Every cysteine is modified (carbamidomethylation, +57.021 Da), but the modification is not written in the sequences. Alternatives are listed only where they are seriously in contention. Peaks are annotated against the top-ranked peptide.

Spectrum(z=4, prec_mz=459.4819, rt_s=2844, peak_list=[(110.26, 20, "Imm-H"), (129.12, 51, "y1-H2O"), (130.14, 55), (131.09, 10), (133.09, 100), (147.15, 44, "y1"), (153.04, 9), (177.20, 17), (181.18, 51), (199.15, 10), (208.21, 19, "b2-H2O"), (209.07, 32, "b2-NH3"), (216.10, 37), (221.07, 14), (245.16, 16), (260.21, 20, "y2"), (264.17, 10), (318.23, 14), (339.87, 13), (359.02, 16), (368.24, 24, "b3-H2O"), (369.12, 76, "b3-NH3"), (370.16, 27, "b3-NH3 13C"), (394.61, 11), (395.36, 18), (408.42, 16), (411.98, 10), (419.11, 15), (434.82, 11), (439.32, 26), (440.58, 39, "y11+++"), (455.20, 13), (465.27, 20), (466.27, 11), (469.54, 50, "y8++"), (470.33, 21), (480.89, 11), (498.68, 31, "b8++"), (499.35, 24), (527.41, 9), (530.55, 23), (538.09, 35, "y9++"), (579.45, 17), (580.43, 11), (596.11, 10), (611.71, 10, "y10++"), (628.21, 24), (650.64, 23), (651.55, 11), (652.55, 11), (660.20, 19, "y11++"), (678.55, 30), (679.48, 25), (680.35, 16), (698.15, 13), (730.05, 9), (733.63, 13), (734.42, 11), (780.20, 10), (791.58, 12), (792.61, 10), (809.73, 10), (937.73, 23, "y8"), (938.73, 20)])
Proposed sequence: QPCMPM(+15.99)HPDRPLVIK
Confidence in the match: very likely
Could also be: QPCM(+15.99)PMHPDRPLVIK, long shot
The site of the modification is ambiguous.
PTMs: oxidation on M6 | Intensity explained: 37% | Cleavages seen: 7 of 14 | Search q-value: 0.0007 | Protein: Signal transducer and activator of transcription 3 (STAT3, P40763) | Measured neutral mass: 1833.898 Da | Residues the ladder does not order: Q1-M4, D9-V13

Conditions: The sample comes from Homo sapiens. Sample conditions: strain: HEK293T; material: cells; treatment: no Hectd3 co-transfection; bait: Flag-Stat3 with HA-ubiquitin; extract: anti-Flag immunoprecipitation. Proteolytic enzyme: trypsin. Fragmentation by HCD; spectra measured on LTQ FT. Fragments were measured at unit resolution, so match them within 0.5 m/z.